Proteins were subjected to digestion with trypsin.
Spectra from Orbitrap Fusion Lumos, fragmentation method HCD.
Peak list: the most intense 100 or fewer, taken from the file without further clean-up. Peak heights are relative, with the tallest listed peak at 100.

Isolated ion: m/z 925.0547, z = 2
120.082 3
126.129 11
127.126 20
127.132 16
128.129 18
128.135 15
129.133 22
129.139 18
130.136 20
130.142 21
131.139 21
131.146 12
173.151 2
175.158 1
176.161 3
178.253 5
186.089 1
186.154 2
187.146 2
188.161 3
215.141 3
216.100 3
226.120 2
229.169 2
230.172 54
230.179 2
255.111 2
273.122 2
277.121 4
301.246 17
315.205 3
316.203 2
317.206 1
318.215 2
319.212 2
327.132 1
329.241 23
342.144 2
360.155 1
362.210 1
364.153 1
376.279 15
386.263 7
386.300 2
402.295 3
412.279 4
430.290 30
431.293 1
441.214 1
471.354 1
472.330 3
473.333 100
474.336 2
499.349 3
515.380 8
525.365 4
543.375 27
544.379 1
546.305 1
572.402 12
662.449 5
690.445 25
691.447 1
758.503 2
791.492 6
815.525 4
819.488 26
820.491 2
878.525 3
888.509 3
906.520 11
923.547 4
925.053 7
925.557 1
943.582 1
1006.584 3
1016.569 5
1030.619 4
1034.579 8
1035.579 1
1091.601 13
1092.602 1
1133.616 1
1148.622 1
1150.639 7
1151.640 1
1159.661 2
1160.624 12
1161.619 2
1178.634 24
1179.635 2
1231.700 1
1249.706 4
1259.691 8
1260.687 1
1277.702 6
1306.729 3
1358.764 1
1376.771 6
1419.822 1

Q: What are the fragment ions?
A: y1 = 376.279, y2 = 473.333, y3 = 572.402, y5 = 758.503, y6 = 815.525, y7 = 943.582, y8 = 1030.619, y9 = 1159.661, y10 = 1306.729, y11 = 1419.822, b1 = 329.241, b2 = 430.290, b3 = 543.375, b4 = 690.445, b5 = 819.488, b6 = 906.520, b7 = 1034.579, b8 = 1091.601, b9 = 1178.634, b10 = 1277.702, b11 = 1376.771, b2-H2O = 412.279, b3-H2O = 525.365, b6-H2O = 888.509, b7-H2O = 1016.569, b9-H2O = 1160.624, b10-H2O = 1259.691, b11-H2O = 1358.764, a1 = 301.246, a2 = 402.295, a3 = 515.380, a4 = 662.449, a5 = 791.492, a6 = 878.525, a7 = 1006.584, a9 = 1150.639, a10 = 1249.706, precursor^2+ = 925.053, int QG = 186.089, int TL-CO = 187.146, int TL = 215.141, int SQ = 216.100, int SQG-H2O = 255.111, int SQG = 273.122, int FE = 277.121, int SQGS = 360.155, int TLF = 362.210, int FES = 364.153, immonium F = 120.082, tag ion = 230.172, tag reporter = 126.129, tag reporter = 127.126, tag reporter = 127.132, tag reporter = 128.129, tag reporter = 128.135, tag reporter = 129.133, tag reporter = 129.139, tag reporter = 130.136, tag reporter = 130.142, tag reporter = 131.139, tag reporter = 131.146, b2 M+1 = 431.293, y2 M+1 = 474.336, b3 M+1 = 544.379, b4 M+1 = 691.447, b5 M+1 = 820.491, precursor^2+ M+1 = 925.557, b7 M+1 = 1035.579, b8 M+1 = 1092.602, a9 M+1 = 1151.640, b9-H2O M+1 = 1161.619, b9 M+1 = 1179.635, b10-H2O M+1 = 1260.687

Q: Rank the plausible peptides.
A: [+229.1629]-VTLFESQGSVVPK[+229.1629]
Conf.: 99%

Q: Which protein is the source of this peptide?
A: FAD-dependent pyridine nucleotide-disulphide oxidoreductase (Dhaf_0250, B8G0P9), residues 182 to 194.

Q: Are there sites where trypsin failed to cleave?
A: No missed cleavages.